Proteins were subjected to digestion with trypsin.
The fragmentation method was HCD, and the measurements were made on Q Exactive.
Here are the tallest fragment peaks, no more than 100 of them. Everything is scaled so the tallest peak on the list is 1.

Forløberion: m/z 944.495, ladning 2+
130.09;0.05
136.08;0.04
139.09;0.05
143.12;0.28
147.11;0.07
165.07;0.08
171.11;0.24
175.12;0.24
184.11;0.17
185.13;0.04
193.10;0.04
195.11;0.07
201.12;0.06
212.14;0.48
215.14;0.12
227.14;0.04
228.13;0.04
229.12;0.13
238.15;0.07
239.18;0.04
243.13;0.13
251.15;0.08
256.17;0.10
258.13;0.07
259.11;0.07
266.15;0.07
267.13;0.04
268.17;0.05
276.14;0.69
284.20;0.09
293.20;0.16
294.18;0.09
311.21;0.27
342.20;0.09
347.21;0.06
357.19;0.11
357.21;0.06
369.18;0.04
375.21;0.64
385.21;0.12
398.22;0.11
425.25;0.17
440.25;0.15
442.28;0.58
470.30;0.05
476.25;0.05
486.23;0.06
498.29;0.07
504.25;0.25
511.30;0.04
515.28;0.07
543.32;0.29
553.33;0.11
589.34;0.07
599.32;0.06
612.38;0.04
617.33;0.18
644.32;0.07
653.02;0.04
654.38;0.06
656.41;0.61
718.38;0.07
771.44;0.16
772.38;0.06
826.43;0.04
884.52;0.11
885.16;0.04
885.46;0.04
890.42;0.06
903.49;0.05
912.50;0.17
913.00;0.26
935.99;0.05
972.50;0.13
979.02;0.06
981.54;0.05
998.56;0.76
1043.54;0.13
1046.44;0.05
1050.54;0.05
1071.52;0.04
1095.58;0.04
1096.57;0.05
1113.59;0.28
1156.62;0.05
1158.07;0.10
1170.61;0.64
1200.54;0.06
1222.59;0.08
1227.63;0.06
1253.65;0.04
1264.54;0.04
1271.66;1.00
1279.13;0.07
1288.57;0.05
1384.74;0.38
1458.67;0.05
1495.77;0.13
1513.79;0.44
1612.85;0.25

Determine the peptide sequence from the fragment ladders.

The precursor m/z of 944.495 at charge 2+ translates to a neutral mass of 1886.975 Da.

y ladder (C-terminus first), start = water + proton (19.018):
y1 175.12: +156.10 = R
y ion 442.28: +267.16 = a gap (residues unknown)
y ion 543.32: +101.04 = T
y ion 656.41: +113.09 = L/I
y ion 771.44: +115.03 = D
y ion 884.52: +113.08 = L/I
y ion 998.56: +114.04 = N
y ion 1113.59: +115.03 = possibly D
y ion 1170.61: +57.02 = G
y ion 1271.66: +101.05 = T
y ion 1384.74: +113.08 = L/I
y ion 1513.79: +129.05 = E
y ion 1612.85: +99.06 = V
MH+ minus the last y ion: 275.13 = a gap consistent with F + Q, or K + M(+15.99)

Beginning at a proton (1.007), read the b ions from the N-terminus:
b2 276.14: +275.13 = a gap consistent with F + Q, or K + M(+15.99)
b3 375.21: +99.07 = V
b4 504.25: +129.04 = E
b5 617.33: +113.08 = L/I
b6 718.38: +101.05 = T
b8 890.42: +172.04 = a gap consistent with D + G

Result: (275.13 Da)VELTG(115.03 Da)NLDLT(267.16 Da)R, incomplete where a mass is shown. L stands for leucine or isoleucine, which have the same mass.

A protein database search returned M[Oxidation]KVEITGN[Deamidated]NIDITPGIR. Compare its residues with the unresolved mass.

Gap 275.13 -> M[Oxidation]K (275.130)
Gap 115.03 -> N[Deamidated] (115.027)
Gap 267.16 -> PGI (267.158)
The whole peptide comes to 1886.977 Da, against 1886.975 measured.

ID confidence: very high, 99%
Ion assignments:
y(12) 1271.66
y(9) 998.56
b(2) 276.14
b(3) 375.21
y(11) 1170.61
y(6) 656.41
y(4) 442.28
b(2)-CH4SO 212.14
y(14) 1513.79
y(13) 1384.74
y(5) 543.32
int GI-CO 143.12
y(10) 1113.59
b(3)-CH4SO 311.21
p-CH4SO(2+) isotope 913.00
y(15) 1612.85
b(4) 504.25
y(1) 175.12
int GI 171.11
b(5) 617.33
y(4)-NH3 425.25
p-CH4SO(2+) 912.50
y(7) 771.44
b(4)-CH4SO 440.25
int VE 229.12
int EI 243.13
y(14)-H2O 1495.77
int IT 215.14
b(5)-CH4SO 553.33
y(8) 884.52
b(3)-H2O 357.19
int VEI 342.20
b(6) 718.38
a(5) 589.34
b(2)-H2O 258.13
b(2)-NH3 259.11
int VE-CO 201.12
int KVE 357.21
b(6)-CH4SO 654.38
a(3) 347.21
b(5)-H2O 599.32
b(4)-H2O 486.23
b(8) 890.42
y(10)-NH3 1096.57
int KVEI 470.30
y(9)-NH3 981.54
a(4) 476.25
int PGI 268.17
y(12)-H2O 1253.65
b(8)-CH4SO 826.43
y(10)-H2O 1095.58
int NI 228.13